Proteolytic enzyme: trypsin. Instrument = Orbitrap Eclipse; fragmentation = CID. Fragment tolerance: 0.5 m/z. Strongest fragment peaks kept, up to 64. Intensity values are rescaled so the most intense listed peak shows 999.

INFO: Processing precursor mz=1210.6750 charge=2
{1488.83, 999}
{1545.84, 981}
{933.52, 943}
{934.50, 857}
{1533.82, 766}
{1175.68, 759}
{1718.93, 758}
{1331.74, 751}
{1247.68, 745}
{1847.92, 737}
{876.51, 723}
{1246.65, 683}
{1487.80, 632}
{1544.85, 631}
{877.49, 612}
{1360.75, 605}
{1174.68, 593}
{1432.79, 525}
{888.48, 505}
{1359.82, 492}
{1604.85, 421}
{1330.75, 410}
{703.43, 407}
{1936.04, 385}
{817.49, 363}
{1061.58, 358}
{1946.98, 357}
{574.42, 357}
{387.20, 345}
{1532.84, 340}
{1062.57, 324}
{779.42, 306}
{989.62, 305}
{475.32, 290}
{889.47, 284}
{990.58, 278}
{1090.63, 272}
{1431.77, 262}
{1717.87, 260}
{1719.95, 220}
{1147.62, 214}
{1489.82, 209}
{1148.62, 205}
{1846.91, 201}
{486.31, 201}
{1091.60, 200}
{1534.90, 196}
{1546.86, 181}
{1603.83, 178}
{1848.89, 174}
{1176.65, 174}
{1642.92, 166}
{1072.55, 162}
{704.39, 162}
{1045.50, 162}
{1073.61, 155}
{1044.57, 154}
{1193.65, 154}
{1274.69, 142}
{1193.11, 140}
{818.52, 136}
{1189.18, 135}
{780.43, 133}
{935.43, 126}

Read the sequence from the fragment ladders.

The neutral mass is 2419.335 Da for the 2+ precursor at m/z 1210.6750.

Reading from the C-terminal end, the y series starts at water plus a proton (19.018):
y ion 387.20: +368.18 = residues not identified by this step
y ion 486.31: +99.11 = V
y ion 779.42: +293.11 = possibly H + R (order not shown)
y ion 876.51: +97.09 = P
y ion 933.52: +57.01 = G
y ion 1061.58: +128.06 = Q
y ion 1174.68: +113.10 = L/I
y ion 1330.75: +156.07 = possibly R, or G + V (order not shown)
y ion 1431.77: +101.02 = T
y ion 1532.84: +101.07 = T
y ion 1603.83: +70.99 = A
y ion 1717.87: +114.04 = N
y ion 1846.91: +129.04 = E
The last y ion falls 573.43 short of MH+, which corresponds to possibly L/I + R, after taking off the terminal +304.21 (order not shown)

b ladder, starting at 1.007 for a proton, read from the N-terminus:
b2 475.32: +474.31 = possibly A + V, or G + L/I, after taking off the terminal +304.21 (order not shown)
b3 574.42: +99.10 = V
b4 703.43: +129.01 = E
b5 817.49: +114.06 = N
b6 888.48: +70.99 = A
b7 989.62: +101.14 = T
b8 1090.63: +101.01 = T
b9 1147.62: +56.99 = G
b10 1246.65: +99.03 = V
b11 1359.82: +113.17 = L/I
b12 1487.80: +127.98 = Q
b13 1544.85: +57.05 = G

Putting the steps together: [474.31 Da]VENATTGVLQGP[293.11 Da]V[368.18 Da]. This is not a full sequence. Read L as L or I.

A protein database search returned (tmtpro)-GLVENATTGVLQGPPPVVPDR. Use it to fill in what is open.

474.31: (tmtpro)-GL, 474.313 by calculation
293.11: PPV, 293.174 by calculation
368.18: PDR, 368.181 by calculation
Total: 2419.340 Da calculated, 2419.335 Da from the precursor.

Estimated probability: 0.99
Peaks accounted for: 387.20 (y3) | 475.32 (b2) | 486.31 (y4) | 574.42 (b3) | 703.43 (b4) | 704.39 (b4 13C) | 779.42 (y7) | 780.43 (y7 13C) | 817.49 (b5) | 818.52 (b5 13C) | 876.51 (y8) | 888.48 (b6) | 889.47 (b6 13C) | 933.52 (y9) | 989.62 (b7) | 1044.57 (y10-NH3) | 1061.58 (y10) | 1072.55 (b8-H2O) | 1090.63 (b8) | 1091.60 (b8 13C) | 1147.62 (b9) | 1174.68 (y11) | 1246.65 (b10) | 1330.75 (y13) | 1359.82 (b11) | 1431.77 (y14) | 1487.80 (b12) | 1532.84 (y15) | 1544.85 (b13) | 1603.83 (y16) | 1717.87 (y17) | 1846.91 (y18)